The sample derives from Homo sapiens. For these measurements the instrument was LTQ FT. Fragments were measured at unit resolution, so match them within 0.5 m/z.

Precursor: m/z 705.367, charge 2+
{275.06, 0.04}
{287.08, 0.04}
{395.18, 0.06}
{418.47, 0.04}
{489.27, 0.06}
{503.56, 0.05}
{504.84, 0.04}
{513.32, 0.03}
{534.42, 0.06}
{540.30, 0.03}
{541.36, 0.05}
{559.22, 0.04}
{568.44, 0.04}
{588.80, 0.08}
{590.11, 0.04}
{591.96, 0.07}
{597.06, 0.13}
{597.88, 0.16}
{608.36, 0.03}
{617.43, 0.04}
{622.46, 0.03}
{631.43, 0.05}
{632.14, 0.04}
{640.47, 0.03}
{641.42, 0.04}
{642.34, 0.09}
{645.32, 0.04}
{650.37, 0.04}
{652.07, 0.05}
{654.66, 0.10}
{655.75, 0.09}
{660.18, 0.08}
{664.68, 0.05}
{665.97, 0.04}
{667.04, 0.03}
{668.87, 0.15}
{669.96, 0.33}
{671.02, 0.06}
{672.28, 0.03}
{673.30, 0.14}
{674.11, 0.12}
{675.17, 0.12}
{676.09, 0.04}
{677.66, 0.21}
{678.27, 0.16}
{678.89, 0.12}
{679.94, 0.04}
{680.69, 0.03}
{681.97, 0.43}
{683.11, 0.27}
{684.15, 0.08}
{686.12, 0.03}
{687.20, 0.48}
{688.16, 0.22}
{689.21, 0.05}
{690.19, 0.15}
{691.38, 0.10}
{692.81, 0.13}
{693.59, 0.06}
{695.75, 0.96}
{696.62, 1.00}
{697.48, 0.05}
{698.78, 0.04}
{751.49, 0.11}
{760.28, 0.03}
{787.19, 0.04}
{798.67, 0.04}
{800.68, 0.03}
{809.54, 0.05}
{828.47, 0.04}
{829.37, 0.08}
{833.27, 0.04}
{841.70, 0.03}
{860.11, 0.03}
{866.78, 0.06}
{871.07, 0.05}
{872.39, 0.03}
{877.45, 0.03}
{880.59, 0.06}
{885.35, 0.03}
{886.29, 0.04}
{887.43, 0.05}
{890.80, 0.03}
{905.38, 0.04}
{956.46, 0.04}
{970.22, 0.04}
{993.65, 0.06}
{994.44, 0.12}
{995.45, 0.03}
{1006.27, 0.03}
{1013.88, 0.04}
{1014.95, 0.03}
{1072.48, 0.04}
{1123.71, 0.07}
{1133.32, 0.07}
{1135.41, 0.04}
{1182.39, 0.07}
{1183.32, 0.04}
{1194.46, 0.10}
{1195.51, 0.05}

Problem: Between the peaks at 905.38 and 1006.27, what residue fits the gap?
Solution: Gap 100.89: threonine (T), residue mass 101.05.

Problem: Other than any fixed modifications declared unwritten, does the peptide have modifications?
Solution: Yep: oxidation on K11.

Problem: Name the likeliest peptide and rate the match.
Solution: TNAENEFVTIK[Oxidation]K (confidence 99%)

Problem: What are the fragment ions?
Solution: 751.49 [y6], 994.44 [y8], 1194.46 [y10], 597.88 [y10^2], 654.66 [y11^2], 287.08 [b3], 905.38 [b8], 1006.27 [b9], 696.62 [prec-18^2], 995.45 [y8 M+1], 1195.51 [y10 M+1]

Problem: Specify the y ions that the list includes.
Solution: y6, y8, y10 and y11.

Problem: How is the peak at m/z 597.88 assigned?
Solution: That peak, m/z 597.88, is y10^2: the last 10 residues (AENEFVTIKK), charge 2+.

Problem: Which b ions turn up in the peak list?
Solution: b3, b8 and b9.